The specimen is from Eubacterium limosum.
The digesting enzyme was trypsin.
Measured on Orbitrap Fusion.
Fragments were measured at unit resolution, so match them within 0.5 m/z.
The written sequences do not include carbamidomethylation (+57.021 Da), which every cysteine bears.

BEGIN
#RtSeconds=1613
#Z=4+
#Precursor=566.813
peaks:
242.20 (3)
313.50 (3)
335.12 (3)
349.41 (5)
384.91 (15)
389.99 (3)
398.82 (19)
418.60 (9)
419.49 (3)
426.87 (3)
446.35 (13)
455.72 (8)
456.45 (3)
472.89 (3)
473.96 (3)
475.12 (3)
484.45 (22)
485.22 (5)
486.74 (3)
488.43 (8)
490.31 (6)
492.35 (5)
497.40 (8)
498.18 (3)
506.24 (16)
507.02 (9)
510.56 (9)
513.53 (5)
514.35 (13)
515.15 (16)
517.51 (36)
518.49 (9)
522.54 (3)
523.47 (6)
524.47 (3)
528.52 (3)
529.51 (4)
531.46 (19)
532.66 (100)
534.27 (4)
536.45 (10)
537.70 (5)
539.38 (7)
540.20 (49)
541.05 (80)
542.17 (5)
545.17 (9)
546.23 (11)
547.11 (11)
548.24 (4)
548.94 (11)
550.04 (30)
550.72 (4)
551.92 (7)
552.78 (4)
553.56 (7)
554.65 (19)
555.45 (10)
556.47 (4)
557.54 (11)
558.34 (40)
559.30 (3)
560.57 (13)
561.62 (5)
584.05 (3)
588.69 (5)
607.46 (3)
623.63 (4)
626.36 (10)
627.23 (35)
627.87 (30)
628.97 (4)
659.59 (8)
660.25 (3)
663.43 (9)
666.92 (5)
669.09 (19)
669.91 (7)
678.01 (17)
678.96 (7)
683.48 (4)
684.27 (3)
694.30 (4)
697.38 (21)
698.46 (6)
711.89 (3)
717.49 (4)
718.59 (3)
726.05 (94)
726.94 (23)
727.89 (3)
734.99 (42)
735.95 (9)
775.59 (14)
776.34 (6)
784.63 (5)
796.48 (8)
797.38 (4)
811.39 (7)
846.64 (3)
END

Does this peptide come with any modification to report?
No, there is none to report.

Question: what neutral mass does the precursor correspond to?
First m/z − 1.00728, then × 4: 2263.223 Da.

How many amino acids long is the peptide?
The peptide is 23 residues long.

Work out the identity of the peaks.
b2 at 242.20, b8^2+ at 398.82, y17^3+ at 547.11, b6 at 626.36, y13^2+ at 627.23, y14^2+ at 678.01, y8 at 694.30, b7 at 697.38, b7 iso1 at 698.46, y15-H2O^2+ at 726.05, y15^2+ at 734.99, b8 at 796.48, b8 iso1 at 797.38

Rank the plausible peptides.
1) LKEIAAAVNTPLVLHGGSSSGDK - confident

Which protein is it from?
Class II fructose-bisphosphate aldolase (PTZ04_06885, A0ABT5UMJ7), residues 194 to 216 (not unique: other genes encoding it, 1).

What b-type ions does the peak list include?
b2, b6, b7 and b8.